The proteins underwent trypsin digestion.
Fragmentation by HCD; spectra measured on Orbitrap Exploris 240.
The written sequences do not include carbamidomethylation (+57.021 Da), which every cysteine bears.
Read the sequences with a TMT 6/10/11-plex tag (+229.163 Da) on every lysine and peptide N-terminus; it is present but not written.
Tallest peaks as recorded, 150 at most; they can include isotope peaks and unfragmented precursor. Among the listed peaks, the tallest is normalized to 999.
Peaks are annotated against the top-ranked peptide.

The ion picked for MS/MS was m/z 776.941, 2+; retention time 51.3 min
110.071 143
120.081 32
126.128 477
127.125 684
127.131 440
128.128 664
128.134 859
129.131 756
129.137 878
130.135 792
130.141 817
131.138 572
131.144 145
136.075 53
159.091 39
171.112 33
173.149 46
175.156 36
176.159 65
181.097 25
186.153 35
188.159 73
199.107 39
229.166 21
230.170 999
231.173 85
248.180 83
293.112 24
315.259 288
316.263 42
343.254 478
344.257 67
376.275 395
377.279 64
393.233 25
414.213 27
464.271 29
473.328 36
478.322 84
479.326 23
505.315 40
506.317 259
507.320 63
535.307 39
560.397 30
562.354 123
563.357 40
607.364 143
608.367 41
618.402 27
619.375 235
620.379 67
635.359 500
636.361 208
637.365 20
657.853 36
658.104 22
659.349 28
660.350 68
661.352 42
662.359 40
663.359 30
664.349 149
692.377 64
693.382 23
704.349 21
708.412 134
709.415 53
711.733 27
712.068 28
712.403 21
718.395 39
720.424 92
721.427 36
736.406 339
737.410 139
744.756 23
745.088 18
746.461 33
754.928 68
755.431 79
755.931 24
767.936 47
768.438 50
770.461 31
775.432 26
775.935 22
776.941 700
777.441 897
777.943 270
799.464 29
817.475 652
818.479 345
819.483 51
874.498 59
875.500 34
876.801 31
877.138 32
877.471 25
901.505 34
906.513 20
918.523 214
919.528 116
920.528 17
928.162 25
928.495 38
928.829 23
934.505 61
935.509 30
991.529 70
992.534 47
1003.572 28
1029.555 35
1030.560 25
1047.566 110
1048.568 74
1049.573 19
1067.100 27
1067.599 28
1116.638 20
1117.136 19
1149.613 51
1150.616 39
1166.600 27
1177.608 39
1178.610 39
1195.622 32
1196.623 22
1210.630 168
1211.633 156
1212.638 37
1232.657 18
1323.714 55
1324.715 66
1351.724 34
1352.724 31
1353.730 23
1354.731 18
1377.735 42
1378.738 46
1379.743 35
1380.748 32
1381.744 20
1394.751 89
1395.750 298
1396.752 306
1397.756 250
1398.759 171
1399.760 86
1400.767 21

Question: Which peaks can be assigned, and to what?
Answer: {"376.275": "y1", "562.354": "y2", "619.375": "y3", "720.424": "y4", "817.475": "y5", "918.523": "y6", "1047.566": "y7", "1210.630": "y8", "343.254": "b1", "506.317": "b2", "635.359": "b3", "736.406": "b4", "934.505": "b6", "991.529": "b7", "1177.608": "b8", "799.464": "y5-H2O", "901.505": "y6-NH3", "1029.555": "y7-H2O", "718.395": "b4-H2O", "315.259": "a1", "478.322": "a2", "607.364": "a3", "708.412": "a4", "906.513": "a6", "1149.613": "a8", "767.936": "p-H2O²⁺", "776.941": "p²⁺", "171.112": "internal TP-CO", "181.097": "internal TP-H2O", "199.107": "internal TP", "293.112": "internal YE", "136.075": "Imm-Y", "159.091": "Imm-W", "230.170": "whole tag", "126.128": "reporter ion", "127.125": "reporter ion", "127.131": "reporter ion", "128.128": "reporter ion", "128.134": "reporter ion", "129.131": "reporter ion", "129.137": "reporter ion", "130.135": "reporter ion", "130.141": "reporter ion", "131.138": "reporter ion", "131.144": "reporter ion", "231.173": "whole tag M+1", "316.263": "a1 M+1", "344.257": "b1 M+1", "377.279": "y1 M+1", "479.326": "a2 M+1", "507.320": "b2 M+1", "563.357": "y2 M+1", "608.367": "a3 M+1", "620.379": "y3 M+1", "636.361": "b3 M+1", "637.365": "b3 M+2", "709.415": "a4 M+1", "721.427": "y4 M+1", "737.410": "b4 M+1", "768.438": "p-H2O²⁺ M+1", "777.441": "p²⁺ M+1", "777.943": "p²⁺ M+2", "818.479": "y5 M+1", "819.483": "y5 M+2", "919.528": "y6 M+1", "920.528": "y6 M+2", "935.509": "b6 M+1", "992.534": "b7 M+1", "1030.560": "y7-H2O M+1", "1048.568": "y7 M+1", "1049.573": "y7 M+2", "1150.616": "a8 M+1", "1178.610": "b8 M+1", "1211.633": "y8 M+1", "1212.638": "y8 M+2"}

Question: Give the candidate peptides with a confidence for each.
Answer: LYETPTGWK
Assignment confidence: 99%